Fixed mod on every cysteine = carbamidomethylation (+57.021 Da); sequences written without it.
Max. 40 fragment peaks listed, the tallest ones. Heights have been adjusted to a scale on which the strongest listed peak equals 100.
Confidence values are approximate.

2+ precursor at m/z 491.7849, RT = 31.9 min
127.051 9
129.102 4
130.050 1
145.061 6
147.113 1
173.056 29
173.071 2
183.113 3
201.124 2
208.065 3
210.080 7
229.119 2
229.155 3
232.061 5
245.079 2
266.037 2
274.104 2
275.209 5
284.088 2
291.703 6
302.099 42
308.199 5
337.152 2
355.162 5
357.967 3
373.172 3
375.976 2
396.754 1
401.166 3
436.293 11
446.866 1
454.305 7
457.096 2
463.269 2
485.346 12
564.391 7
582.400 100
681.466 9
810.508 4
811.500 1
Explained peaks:
y5	582.400
b3	302.099
b2	173.056
y4	485.346
int PPIK	436.293
y6	681.466
y5^2	291.703
a2	145.061
int PPI	308.199
y2	275.209
y7	810.508
y1-H2O	129.102
b4	401.166
a4	373.172
int EV	229.119
int EV-CO	201.124
a3	274.104
y8^2	463.269
int DE	245.079
b3-H2O	284.088
y7-H2O^2	396.754
y1	147.113
Proposed peptides:
  GDEVPPIKK (99%)
Modified residues: none
Precursor mass error: +5.8 ppm
Cleavages seen: 7 of 8
Protein match: Phosphatase and actin regulator 2 (PHACTR2, O75167)
Position in protein: 187-195
Precursor neutral mass: 981.555 Da

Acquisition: Derived from Homo sapiens. The sample was digested using trypsin. Which fragmentation method? HCD.